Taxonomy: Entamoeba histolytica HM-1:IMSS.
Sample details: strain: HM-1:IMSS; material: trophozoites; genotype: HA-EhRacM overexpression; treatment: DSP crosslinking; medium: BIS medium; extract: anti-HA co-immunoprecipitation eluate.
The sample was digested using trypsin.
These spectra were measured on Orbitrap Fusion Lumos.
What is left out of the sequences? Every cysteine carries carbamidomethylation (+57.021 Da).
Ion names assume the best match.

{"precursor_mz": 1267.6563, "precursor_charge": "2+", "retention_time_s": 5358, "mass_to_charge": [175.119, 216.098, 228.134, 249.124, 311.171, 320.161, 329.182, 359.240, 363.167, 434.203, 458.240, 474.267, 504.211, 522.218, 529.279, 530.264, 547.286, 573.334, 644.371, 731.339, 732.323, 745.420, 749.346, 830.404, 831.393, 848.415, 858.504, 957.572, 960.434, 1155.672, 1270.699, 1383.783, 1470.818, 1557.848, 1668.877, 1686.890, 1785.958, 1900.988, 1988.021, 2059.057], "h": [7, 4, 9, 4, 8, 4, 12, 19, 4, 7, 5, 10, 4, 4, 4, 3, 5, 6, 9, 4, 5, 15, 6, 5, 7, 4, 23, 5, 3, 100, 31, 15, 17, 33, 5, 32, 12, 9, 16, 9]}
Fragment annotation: y11+ at 1155.672; y15+ at 1557.848; y16+ at 1686.890; y12+ at 1270.699; y8+ at 858.504; y3+ at 359.240; y14+ at 1470.818; y19+ at 1988.021; y7+ at 745.420; y13+ at 1383.783; b3+ at 329.182; y17+ at 1785.958; y4+ at 474.267; y6+ at 644.371; b2+ at 228.134; y18+ at 1900.988; y20+ at 2059.057; b3-H2O+ at 311.171; b8-NH3+ at 831.393; y1+ at 175.119; NTFA internal at 434.203; b7+ at 749.346; y5+ at 573.334; b4-H2O+ at 458.240; y16-H2O+ at 1668.877; b5+ at 547.286; b7-NH3+ at 732.323; b8-H2O+ at 830.404; y9+ at 957.572; b8+ at 848.415; NTF internal at 363.167; NT internal at 216.098; TF internal at 249.124; b7-H2O+ at 731.339; b5-H2O+ at 529.279; TFA internal at 320.161; b5-NH3+ at 530.264; b9-NH3+ at 960.434
Hits: {"LNTFASDVESSLDPTVLTAVDALR": "firm, 98%"}
Error: +2.7 ppm
Cleavages seen: 20 of 23
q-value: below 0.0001
From protein: Purine nucleoside phosphorylase, putative (EHI_200080, C4M7M1)
Position in protein: 288-311
Taxon: Entamoeba histolytica
Order taken from the database: L1-N2, P14-T15, A22-L23